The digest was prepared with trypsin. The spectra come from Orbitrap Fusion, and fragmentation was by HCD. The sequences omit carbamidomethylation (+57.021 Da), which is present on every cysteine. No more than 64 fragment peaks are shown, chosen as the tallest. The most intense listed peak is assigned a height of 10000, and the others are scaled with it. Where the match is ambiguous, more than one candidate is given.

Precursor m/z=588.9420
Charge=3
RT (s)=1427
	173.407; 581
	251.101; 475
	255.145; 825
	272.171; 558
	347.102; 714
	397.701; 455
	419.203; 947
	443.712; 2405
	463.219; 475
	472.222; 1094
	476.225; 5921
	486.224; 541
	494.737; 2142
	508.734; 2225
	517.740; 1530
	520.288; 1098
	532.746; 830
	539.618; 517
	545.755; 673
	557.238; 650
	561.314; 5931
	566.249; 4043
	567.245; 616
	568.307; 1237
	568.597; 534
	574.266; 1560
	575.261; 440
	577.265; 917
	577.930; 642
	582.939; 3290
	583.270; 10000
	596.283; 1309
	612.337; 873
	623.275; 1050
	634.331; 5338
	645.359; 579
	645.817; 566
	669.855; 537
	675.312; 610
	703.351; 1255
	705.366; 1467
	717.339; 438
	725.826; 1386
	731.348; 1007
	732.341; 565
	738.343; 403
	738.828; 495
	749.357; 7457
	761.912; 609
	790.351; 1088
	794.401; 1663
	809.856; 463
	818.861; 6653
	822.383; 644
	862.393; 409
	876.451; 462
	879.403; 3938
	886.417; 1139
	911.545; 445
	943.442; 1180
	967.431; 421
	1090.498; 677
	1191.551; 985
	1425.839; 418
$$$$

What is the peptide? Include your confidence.
KGECVTFGHN(+0.98)NFTPR
Probability correct: 0.99
Also possible: none

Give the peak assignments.
255.145	y2-NH3+
272.171	y2+
347.102	GEC internal
443.712	y7++
463.219	y8-H2O++
472.222	y8++
508.734	b9++
520.288	y4+
545.755	y9++
557.238	b5-NH3+
566.249	b10++
574.266	b5+
582.939	p-H2O+++
583.270	p-NH3+++
596.283	y10++
623.275	b11++
634.331	y5+
645.817	y11++
675.312	b6+
725.826	y12++
731.348	y6-H2O+
749.357	y6+
790.351	y13++
809.856	y14-H2O++
818.861	y14++
822.383	b7+
879.403	b8+
886.417	y7+
943.442	y8+
1090.498	y9+
1191.551	y10+